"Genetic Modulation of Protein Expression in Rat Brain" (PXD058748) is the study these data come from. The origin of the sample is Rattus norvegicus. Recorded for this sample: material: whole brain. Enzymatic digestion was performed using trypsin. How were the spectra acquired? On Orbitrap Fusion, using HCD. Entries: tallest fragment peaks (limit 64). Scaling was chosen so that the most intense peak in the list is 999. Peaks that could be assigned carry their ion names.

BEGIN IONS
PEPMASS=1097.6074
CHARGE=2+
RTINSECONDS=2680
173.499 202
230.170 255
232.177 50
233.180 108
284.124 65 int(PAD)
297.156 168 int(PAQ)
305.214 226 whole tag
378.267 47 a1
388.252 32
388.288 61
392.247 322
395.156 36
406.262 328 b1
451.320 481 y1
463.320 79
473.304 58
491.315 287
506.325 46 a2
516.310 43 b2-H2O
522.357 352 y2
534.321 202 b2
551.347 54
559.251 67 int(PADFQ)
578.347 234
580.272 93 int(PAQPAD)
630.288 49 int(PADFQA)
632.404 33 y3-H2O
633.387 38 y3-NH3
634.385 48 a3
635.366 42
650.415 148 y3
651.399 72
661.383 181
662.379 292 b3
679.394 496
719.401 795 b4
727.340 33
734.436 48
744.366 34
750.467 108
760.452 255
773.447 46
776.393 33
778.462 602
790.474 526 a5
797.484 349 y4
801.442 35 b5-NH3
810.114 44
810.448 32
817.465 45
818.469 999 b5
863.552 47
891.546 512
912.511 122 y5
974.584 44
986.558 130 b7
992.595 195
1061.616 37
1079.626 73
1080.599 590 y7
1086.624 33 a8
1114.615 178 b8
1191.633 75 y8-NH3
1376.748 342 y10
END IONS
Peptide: [+304.2071]-TQQGVPAQPADFQAK[+304.2071] - 99%
PTMs: a TMTpro tag on the N-terminus and a TMTpro tag on K15
Molecular formula: C85[13C]14H158N22[15N]4O29
Calculated monoisotopic mass: 2193.2039 Da
Matched intensity: 59%
Backbone bonds with an ion: 12 of 14
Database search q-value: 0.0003
Observed mass: 2193.200 Da